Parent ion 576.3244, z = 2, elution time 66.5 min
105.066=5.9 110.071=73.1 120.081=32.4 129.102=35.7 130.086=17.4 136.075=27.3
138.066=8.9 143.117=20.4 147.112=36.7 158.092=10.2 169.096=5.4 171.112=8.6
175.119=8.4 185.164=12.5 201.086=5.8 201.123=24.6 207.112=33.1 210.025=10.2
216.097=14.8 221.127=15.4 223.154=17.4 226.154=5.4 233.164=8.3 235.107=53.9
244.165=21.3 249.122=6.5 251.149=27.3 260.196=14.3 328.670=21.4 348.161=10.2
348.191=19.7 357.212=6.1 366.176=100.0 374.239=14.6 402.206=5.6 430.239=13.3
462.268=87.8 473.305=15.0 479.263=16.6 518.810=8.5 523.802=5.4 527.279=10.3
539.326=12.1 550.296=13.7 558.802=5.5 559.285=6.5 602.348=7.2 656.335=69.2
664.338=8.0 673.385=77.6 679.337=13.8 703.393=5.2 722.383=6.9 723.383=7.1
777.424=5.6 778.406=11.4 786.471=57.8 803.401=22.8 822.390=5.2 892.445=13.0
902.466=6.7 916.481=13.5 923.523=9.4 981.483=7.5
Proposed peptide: DLHIAEVNLK (high)
Bond coverage: 9 of 9 | Precursor neutral mass: 1150.634 Da | Residues the ladder does not order: none
Assignments:
366.18	b3
462.27	y8^2+
673.39	y6
110.07	Imm-H
786.47	y7
147.11	y1
129.10	y1-18
251.15	internal LH
201.12	a2
223.15	internal LH-28
130.09	y1-17
479.26	b4
473.31	y4
374.24	y3
260.20	y2
679.34	b6
550.30	b5
892.45	b8
778.41	b7
348.16	b3-18
923.52	y8
518.81	y9^2+
602.35	y5
357.21	y3-17
201.09	internal AE
Apparently also in the isolation window: AYLFPESPAR/2 at m/z 575.80, with y1 175.12, b2 235.11, b3 348.19, y4 430.24, y5 559.29, y6 656.34, y7 803.40, y8 916.48

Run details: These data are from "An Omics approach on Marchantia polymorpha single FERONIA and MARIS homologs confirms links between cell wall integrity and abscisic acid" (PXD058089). Species sampled: Marchantia polymorpha. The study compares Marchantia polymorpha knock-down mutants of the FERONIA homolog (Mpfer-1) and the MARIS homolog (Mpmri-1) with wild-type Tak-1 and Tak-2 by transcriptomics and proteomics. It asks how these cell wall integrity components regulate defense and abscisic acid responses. Recorded for this sample: run type: fraction series; material: thallus with rhizoids; pooled conditions: Tak-1, Tak-2, Mpfer-1, Mpmri-1; extract: strong cation exchange fractionation; fraction: SCX fraction 7. The digestion used trypsin. For these measurements the instrument was Q Exactive Plus and fragmentation was done by HCD.